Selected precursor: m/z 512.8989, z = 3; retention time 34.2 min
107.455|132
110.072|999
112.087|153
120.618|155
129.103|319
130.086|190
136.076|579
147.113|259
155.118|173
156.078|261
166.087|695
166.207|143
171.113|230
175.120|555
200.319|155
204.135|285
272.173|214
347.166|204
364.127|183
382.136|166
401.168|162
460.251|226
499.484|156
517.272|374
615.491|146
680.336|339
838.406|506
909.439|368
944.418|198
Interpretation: VM(+15.99)EDHAGTYGLGDR
Confidence in the match: 0.98
Formula: C63H97N19O24S
Monoisotopic mass: 1535.6675 Da
Mass error: +4.8 ppm
Intensity explained: 57%
Protein match: Microtubule-associated protein tau (MAPT, P10636)
Protein positions: 10-23
Species: Homo sapiens
Specificity: one end was not made by the enzyme
Matched peaks: {"110.072": "imm H", "112.087": "imm R-NH3", "136.076": "imm Y", "171.113": "int GL", "175.120": "y1", "347.166": "y3", "364.127": "int EDH-H2O", "382.136": "int EDH", "460.251": "y4", "517.272": "y5", "680.336": "y6", "838.406": "y8", "909.439": "y9"}

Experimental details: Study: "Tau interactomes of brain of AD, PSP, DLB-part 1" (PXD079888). The sample originates from Homo sapiens. Misfolded tau aggregates were immunoprecipitated from postmortem brain of patients with Alzheimer's disease, progressive supranuclear palsy and dementia with Lewy bodies to compare disease-specific tau interactomes. PBS-soluble and sarkosyl-soluble brain fractions were pulled down with the misfolded-tau antibody T18 and quantified by label-free LC-MS/MS, with each sample injected twice. Conditions of this sample: material: postmortem brain; clinical group: dementia with Lewy bodies; treatment: pull-down with T18 anti-misfolded tau antibody. Proteins were cut into peptides with trypsin. Fragmentation was carried out by HCD, with Q Exactive as the instrument.